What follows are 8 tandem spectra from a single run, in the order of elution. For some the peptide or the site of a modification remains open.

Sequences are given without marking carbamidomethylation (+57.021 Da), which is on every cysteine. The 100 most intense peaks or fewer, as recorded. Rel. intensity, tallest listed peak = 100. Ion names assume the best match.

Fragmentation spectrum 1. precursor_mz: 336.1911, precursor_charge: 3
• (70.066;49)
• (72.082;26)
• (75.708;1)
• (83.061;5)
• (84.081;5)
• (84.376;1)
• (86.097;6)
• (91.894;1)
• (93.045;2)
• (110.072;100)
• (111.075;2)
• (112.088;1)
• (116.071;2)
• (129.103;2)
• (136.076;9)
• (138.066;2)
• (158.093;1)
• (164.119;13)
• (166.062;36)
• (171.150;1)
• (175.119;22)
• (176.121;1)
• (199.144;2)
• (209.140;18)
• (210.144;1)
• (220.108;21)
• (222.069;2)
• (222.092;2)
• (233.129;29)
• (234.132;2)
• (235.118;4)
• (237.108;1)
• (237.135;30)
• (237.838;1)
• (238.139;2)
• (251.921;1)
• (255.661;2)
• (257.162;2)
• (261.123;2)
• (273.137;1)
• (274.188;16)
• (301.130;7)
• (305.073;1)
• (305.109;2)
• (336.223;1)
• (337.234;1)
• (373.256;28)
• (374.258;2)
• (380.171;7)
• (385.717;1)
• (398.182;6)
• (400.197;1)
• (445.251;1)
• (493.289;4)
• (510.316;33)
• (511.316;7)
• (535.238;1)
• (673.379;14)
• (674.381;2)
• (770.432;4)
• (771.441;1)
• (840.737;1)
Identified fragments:
m/z 175.119: y1
m/z 274.188: y2
m/z 373.256: y3
m/z 510.316: y4
m/z 255.661: y4^2
m/z 673.379: y5
m/z 770.432: y6
m/z 385.717: y6^2
m/z 237.135: b2
m/z 158.093: y1-NH3
m/z 257.162: y2-NH3
m/z 493.289: y4-NH3
m/z 209.140: a2
m/z 171.150: VV-CO internal
m/z 199.144: VV internal
m/z 233.129: PY-CO internal
m/z 235.118: HP internal
m/z 261.123: PY internal
m/z 273.137: YH-CO internal
m/z 301.130: YH internal
m/z 398.182: HPY internal
m/z 400.197: YHV internal
m/z 535.238: HPYH internal
m/z 70.066: P immonium
m/z 72.082: V immonium
m/z 110.072: H immonium
m/z 112.088: R-NH3 immonium
m/z 136.076: Y immonium
m/z 111.075: H immonium+i
m/z 176.121: y1+i
m/z 210.144: a2+i
m/z 234.132: PY-CO internal+i
m/z 238.139: b2+i
m/z 374.258: y3+i
m/z 511.316: y4+i
m/z 674.381: y5+i
m/z 771.441: y6+i
Possible sequences: {"VHPYHVVR": 0.99}

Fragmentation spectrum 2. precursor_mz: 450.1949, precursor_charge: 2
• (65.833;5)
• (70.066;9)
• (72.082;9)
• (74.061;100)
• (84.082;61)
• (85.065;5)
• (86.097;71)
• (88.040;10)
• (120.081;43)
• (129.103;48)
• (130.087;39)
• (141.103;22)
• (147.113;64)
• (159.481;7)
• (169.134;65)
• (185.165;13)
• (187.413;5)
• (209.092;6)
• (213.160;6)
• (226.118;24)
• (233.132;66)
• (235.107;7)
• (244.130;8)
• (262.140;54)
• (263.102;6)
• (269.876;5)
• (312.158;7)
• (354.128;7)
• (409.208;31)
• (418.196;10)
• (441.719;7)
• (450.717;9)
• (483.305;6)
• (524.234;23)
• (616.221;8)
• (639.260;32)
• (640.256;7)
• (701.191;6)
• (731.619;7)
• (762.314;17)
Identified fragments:
m/z 147.113: y1
m/z 262.140: y2
m/z 409.208: y3
m/z 524.234: y4
m/z 639.260: y5
m/z 129.103: y1-H2O
m/z 130.087: y1-NH3
m/z 244.130: y2-H2O
m/z 233.132: a2
m/z 418.196: precursor-CH4SO^2
m/z 235.107: DF-CO internal
m/z 263.102: DF internal
m/z 84.082: K-NH3 immonium
m/z 86.097: L/I immonium
m/z 88.040: D immonium
m/z 120.081: F immonium
Possible sequences: {"M(ox)LDDFDK": 0.95}

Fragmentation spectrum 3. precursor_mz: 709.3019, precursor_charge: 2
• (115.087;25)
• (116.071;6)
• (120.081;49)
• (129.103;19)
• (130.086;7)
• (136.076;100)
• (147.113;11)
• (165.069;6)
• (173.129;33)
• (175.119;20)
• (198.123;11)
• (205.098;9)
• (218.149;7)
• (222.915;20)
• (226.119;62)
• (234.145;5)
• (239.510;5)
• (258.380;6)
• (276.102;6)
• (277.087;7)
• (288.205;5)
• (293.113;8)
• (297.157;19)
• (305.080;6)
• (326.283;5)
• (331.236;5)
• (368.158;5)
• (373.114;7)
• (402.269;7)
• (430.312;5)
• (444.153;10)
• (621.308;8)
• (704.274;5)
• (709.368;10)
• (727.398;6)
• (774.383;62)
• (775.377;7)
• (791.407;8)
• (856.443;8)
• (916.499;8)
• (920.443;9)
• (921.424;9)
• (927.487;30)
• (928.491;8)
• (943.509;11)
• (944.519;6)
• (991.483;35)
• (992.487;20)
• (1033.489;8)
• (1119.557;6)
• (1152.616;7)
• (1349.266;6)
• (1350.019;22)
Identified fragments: no assignments
Possible sequences: unassigned

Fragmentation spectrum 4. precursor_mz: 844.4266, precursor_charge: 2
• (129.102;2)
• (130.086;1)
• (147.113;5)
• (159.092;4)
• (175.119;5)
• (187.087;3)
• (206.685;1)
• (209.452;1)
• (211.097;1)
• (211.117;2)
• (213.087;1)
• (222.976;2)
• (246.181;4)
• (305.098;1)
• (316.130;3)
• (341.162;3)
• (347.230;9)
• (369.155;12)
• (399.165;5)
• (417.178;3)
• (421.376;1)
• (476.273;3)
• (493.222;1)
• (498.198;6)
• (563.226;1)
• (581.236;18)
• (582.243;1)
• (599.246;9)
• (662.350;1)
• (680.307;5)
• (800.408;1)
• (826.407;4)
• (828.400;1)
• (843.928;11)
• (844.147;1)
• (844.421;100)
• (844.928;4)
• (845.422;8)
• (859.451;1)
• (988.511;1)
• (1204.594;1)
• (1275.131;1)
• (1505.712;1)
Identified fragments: no assignments
Possible sequences: no peptide assigned

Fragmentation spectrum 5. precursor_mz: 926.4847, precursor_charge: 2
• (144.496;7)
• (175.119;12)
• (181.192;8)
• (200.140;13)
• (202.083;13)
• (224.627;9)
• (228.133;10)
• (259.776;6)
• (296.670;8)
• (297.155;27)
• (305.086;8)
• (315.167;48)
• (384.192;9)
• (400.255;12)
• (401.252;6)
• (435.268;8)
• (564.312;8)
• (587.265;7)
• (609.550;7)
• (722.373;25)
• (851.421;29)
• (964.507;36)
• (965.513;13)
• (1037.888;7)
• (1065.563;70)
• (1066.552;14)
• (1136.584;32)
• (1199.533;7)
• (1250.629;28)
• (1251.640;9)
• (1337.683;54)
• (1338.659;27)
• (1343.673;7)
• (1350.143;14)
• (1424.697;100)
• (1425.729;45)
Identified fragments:
m/z 175.119: y1
m/z 435.268: y3
m/z 564.312: y4
m/z 722.373: y6
m/z 851.421: y7
m/z 964.507: y8
m/z 1065.563: y9
m/z 1136.584: y10
m/z 1250.629: y11
m/z 1337.683: y12
m/z 1424.697: y13
m/z 315.167: b3
m/z 297.155: b3-H2O
m/z 200.140: NL-CO internal
m/z 202.083: SN internal
m/z 228.133: NL internal
m/z 965.513: y8+i
m/z 1251.640: y11+i
Possible sequences: {"LSNLSSNATLESAEFIR": 0.90}

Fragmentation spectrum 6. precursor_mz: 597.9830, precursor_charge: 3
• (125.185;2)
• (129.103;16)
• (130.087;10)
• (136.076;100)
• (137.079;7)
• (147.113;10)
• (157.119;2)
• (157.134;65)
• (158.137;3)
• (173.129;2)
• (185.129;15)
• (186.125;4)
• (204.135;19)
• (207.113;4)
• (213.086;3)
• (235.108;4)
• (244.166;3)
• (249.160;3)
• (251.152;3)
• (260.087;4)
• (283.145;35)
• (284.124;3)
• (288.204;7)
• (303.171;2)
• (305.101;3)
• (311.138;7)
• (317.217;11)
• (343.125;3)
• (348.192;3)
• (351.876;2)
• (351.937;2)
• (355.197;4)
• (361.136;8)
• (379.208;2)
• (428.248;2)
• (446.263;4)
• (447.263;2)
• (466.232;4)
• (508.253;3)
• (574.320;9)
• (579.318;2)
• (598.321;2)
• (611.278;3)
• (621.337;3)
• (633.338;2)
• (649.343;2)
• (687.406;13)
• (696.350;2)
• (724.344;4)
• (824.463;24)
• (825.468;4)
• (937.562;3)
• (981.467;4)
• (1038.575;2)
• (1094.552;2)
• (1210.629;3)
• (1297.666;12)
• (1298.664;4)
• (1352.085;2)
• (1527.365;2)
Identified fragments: no assignments
Possible sequences: unassigned

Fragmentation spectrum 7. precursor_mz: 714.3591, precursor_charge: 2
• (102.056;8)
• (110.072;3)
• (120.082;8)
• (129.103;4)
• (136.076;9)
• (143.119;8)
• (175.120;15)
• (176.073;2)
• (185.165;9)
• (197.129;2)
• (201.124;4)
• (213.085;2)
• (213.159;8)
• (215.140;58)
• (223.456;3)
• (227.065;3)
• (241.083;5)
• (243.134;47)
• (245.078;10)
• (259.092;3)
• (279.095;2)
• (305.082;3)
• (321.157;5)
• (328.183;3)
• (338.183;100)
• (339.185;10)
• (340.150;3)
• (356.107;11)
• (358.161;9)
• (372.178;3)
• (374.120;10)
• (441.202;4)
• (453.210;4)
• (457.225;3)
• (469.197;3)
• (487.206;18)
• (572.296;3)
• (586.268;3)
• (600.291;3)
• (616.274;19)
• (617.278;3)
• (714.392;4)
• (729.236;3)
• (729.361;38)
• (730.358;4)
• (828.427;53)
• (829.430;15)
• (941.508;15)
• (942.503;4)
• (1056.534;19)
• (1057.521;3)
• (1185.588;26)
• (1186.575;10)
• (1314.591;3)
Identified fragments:
m/z 175.120: y1
m/z 338.183: y2
m/z 453.210: y3
m/z 616.274: y4
m/z 729.361: y5
m/z 828.427: y6
m/z 941.508: y7
m/z 1056.534: y8
m/z 1185.588: y9
m/z 243.134: b2
m/z 372.178: b3
m/z 487.206: b4
m/z 600.291: b5
m/z 321.157: y2-NH3
m/z 469.197: b4-H2O
m/z 215.140: a2
m/z 572.296: a5
m/z 185.165: IV-CO internal
m/z 213.159: IV internal
m/z 227.065: ED-H2O internal
m/z 241.083: EE-H2O internal
m/z 245.078: ED internal
m/z 259.092: EE internal
m/z 340.150: EDI-H2O internal
m/z 356.107: EED-H2O internal
m/z 358.161: EDI internal
m/z 374.120: EED internal
m/z 102.056: E immonium
m/z 136.076: Y immonium
m/z 339.185: y2+i
m/z 617.278: y4+i
m/z 730.358: y5+i
m/z 829.430: y6+i
m/z 942.503: y7+i
Possible sequences: {"LEEDIVIYDYR": 0.99}

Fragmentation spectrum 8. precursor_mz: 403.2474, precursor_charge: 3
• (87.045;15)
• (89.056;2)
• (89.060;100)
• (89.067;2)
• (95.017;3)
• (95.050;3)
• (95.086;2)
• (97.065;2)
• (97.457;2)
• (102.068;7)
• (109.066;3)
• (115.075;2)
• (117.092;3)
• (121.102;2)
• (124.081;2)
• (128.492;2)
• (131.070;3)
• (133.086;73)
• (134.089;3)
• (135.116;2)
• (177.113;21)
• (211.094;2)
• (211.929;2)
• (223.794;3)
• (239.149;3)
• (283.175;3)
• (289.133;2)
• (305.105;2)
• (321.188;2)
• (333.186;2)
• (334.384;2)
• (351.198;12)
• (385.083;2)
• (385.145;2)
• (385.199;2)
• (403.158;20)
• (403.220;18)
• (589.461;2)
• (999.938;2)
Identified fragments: no assignments
Possible sequences: unassigned

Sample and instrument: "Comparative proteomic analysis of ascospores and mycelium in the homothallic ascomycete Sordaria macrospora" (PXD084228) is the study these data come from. The sample originates from Sordaria macrospora. The study compares the proteomes of wild-type Sordaria macrospora sexual spores (ascospores) and vegetative mycelium to understand spore stress resistance. Three biological replicates per stage were analysed by label-free quantitative LC-MS after gel fractionation of each sample. Experimental condition: genotype: wild type; medium: SWG medium. For digestion, trypsin was used. Mass spectrometer: Q Exactive HF. Fragmentation method: HCD.